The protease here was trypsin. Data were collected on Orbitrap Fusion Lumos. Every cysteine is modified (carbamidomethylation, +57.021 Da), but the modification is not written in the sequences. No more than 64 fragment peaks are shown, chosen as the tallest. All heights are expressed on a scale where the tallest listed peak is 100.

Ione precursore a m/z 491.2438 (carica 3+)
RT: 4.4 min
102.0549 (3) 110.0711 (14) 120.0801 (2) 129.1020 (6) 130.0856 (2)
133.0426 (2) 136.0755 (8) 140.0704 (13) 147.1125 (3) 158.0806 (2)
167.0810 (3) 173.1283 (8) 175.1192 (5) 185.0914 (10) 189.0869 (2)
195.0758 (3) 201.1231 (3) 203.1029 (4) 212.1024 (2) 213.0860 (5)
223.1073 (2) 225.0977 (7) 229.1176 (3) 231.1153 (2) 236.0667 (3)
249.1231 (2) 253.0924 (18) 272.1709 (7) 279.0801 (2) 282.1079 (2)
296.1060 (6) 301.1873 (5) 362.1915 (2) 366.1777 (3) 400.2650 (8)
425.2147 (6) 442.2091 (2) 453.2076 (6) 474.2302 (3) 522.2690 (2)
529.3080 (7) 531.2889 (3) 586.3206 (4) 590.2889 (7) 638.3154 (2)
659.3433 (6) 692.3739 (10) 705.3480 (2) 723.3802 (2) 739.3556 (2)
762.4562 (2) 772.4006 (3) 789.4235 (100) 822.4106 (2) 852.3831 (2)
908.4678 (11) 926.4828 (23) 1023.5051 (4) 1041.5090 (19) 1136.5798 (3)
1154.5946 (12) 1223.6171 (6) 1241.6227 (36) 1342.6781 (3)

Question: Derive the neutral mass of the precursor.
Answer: 1470.710 Da [(m/z − 1.00728) × 3].

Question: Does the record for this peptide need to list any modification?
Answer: No reportable modification.

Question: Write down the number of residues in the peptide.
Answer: The peptide has 12 residues.

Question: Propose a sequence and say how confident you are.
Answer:
#1 ETSLDHPYEKPR	0.99

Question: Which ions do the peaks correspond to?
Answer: {"y6": 789.4235, "y10": 1241.6227, "y7": 926.4828, "y8": 1041.5090, "int DH": 253.0924, "Imm-H": 110.0711, "y9": 1154.5946, "y7-H2O": 908.4678, "y5": 692.3739, "int SL-CO": 173.1283, "Imm-Y": 136.0755, "y3": 400.2650, "y4": 529.3080, "y2": 272.1709, "int DH-CO": 225.0977, "y10-H2O": 1223.6171, "int SLDH": 453.2076, "y1": 175.1192, "b2-H2O": 213.0860, "y8-H2O": 1023.5051, "a2": 203.1029, "a1": 102.0549, "y9-H2O": 1136.5798, "y11": 1342.6781, "int LD": 229.1176, "y6-NH3": 772.4006, "int LDH": 366.1777, "int SL": 201.1231, "int TS": 189.0869}

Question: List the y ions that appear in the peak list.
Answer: y1, y2, y3, y4, y5, y6, y7, y8, y9, y10 and y11.